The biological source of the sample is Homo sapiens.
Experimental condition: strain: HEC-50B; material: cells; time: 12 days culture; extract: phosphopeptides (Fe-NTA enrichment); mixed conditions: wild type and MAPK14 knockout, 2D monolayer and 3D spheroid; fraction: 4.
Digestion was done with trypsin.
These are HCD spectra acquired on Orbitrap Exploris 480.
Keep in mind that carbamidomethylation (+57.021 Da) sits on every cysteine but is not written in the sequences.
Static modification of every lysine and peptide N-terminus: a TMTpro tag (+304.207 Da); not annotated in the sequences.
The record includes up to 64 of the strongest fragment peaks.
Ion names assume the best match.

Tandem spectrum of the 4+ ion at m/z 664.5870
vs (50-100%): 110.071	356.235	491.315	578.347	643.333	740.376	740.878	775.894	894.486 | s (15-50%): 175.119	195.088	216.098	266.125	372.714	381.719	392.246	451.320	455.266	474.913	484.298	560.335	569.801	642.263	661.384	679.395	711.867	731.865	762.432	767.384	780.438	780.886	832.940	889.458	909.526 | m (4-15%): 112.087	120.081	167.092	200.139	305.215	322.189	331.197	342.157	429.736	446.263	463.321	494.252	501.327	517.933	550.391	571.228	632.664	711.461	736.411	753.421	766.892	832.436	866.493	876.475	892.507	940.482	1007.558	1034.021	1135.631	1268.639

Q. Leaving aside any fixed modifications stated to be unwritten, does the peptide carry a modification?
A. Yes; phosphorylation on S15.

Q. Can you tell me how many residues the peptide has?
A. Residues: 21.

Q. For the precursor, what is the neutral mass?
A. The calculation (m/z − 1.00728) × 4 returns 2654.319 Da.

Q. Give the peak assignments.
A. H immonium 110.071; R-NH3 immonium 112.087; F immonium 120.081; internal-GH-CO 167.092; y1+ 175.119; internal-GH 195.088; internal-TN 216.098; internal-AGH 266.125; intact tag 305.215; internal-GHF 342.157; y6++ 356.235; b1+ 392.246; y8-H3PO4++ 455.266; a2+ 463.321; y4-NH3+ 484.298; b2+ 491.315; y4+ 501.327; b3-H2O+ 560.335; y10-H3PO4++ 569.801; b3+ 578.347; y11-H3PO4++ 643.333; b4-H2O+ 661.384; b4+ 679.395; y6+ 711.461; y12-H3PO4++ 711.867; y13-H3PO4++ 740.376; y13-H3PO4++ M+1 740.878; b5-H2O+ 762.432; y14-H3PO4++ 775.894; b5+ 780.438; y15-H3PO4++ 832.436; y15-H3PO4++ M+1 832.940; a6+ 866.493; b6-H2O+ 876.475; y16-H3PO4++ 889.458; b6+ 894.486; y8-H3PO4+ 909.526; y19-H3PO4++ 1034.021; b9+ 1135.631

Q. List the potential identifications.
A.
- SVSTTNIAGHFNDES(ph)PLGLRR, 99%

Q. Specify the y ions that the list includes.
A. y1, y4 and y6.

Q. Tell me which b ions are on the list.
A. b1, b2, b3, b4, b5, b6 and b9.

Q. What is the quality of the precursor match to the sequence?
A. Theoretical m/z 664.5857; mass error +1.9 ppm.